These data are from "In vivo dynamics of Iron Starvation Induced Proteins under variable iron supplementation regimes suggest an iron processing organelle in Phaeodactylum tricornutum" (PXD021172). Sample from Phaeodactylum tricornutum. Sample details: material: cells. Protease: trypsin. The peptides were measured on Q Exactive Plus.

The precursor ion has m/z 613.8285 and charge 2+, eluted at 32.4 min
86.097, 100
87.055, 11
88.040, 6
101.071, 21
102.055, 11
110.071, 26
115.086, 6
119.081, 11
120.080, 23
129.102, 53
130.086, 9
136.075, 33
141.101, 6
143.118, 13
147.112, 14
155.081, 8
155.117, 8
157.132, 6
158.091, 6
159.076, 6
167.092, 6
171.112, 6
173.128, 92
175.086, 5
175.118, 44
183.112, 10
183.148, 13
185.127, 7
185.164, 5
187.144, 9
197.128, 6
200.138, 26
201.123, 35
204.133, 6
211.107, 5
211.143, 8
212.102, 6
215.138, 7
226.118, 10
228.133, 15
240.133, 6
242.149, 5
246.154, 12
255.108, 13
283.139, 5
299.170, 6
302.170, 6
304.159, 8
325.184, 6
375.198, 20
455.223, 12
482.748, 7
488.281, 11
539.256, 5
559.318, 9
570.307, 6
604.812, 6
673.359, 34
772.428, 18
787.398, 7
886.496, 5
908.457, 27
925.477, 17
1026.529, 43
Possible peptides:
- SLTH[+15.9949]VNALAER (confidence 0.90)
Chemical formula: C51H87N17O18
Calculated mass: 1225.6415 Da
Error: +0.8 ppm
Bond coverage: 10 of 10
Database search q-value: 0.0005
From protein: Bicarbonate transporter-like transmembrane domain-containing protein (PTTT1_LOCUS30024, A0A8J9TQ35)
Position in protein: 323-333
Measured neutral mass: 1225.642 Da
Explained peaks:
86.097, 100 "imm. L/I"
87.055, 11 "imm. N"
88.040, 6 "unknown"
101.071, 21 "unknown"
102.055, 11 "imm. E"
110.071, 26 "imm. H"
115.086, 6 "unknown"
119.081, 11 "unknown"
120.080, 23 "unknown"
129.102, 53 "unknown"
130.086, 9 "unknown"
136.075, 33 "unknown"
141.101, 6 "unknown"
143.118, 13 "unknown"
147.112, 14 "unknown"
155.081, 8 "unknown"
155.117, 8 "unknown"
157.132, 6 "int. AL-CO"
158.091, 6 "y1-NH3+"
159.076, 6 "unknown"
167.092, 6 "unknown"
171.112, 6 "unknown"
173.128, 92 "a2+"
175.086, 5 "unknown"
175.118, 44 "y1+"
183.112, 10 "b2-H2O+"
183.148, 13 "unknown"
185.127, 7 "int. AL"
185.164, 5 "unknown"
187.144, 9 "int. LT-CO"
197.128, 6 "int. LT-H2O"
200.138, 26 "unknown"
201.123, 35 "b2+"
204.133, 6 "unknown"
211.107, 5 "unknown"
211.143, 8 "unknown"
212.102, 6 "unknown"
215.138, 7 "int. LT"
226.118, 10 "unknown"
228.133, 15 "unknown"
240.133, 6 "unknown"
242.149, 5 "unknown"
246.154, 12 "unknown"
255.108, 13 "int. TH[+15.9949]"
283.139, 5 "unknown"
299.170, 6 "int. NAL"
302.170, 6 "b3+"
304.159, 8 "y2+"
325.184, 6 "unknown"
375.198, 20 "y3+"
455.223, 12 "b4+"
482.748, 7 "unknown"
488.281, 11 "y4+"
539.256, 5 "unknown"
559.318, 9 "y5+"
570.307, 6 "y10++"
604.812, 6 "unknown"
673.359, 34 "y6+"
772.428, 18 "y7+"
787.398, 7 "unknown"
886.496, 5 "unknown"
908.457, 27 "y8-NH3+"
925.477, 17 "y8+"
1026.529, 43 "y9+"